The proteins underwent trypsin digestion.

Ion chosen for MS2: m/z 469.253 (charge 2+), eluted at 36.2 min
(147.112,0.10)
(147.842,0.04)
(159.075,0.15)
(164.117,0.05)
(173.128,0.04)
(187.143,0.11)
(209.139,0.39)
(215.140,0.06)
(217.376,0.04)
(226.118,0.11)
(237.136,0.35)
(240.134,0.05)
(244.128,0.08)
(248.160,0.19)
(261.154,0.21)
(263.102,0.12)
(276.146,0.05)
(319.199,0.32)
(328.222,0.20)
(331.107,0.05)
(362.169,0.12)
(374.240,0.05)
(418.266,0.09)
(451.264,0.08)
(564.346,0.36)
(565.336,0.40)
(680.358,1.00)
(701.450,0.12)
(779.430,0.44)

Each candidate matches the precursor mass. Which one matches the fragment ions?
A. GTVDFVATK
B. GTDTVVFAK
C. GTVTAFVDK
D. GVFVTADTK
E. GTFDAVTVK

Answer: A
b and y ions with a match: 8 for A, 3 for B, 4 for C, 2 for D and 3 for E.

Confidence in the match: 0.99
Peak labels: 147.112: y1 | 159.075: b2 | 240.134: b3-H2O | 248.160: y2 | 263.102: internal-DF | 319.199: y3 | 362.169: internal-VDF | 418.266: y4 | 565.336: y5 | 680.358: y6 | 779.430: y7
Looks chimeric with: HVTLLINK, charge 2, m/z 469.29; its peaks: 237.136: b2 | 261.154: y2 | 374.240: y3 | 451.264: b4 | 564.346: b5 | 701.450: y6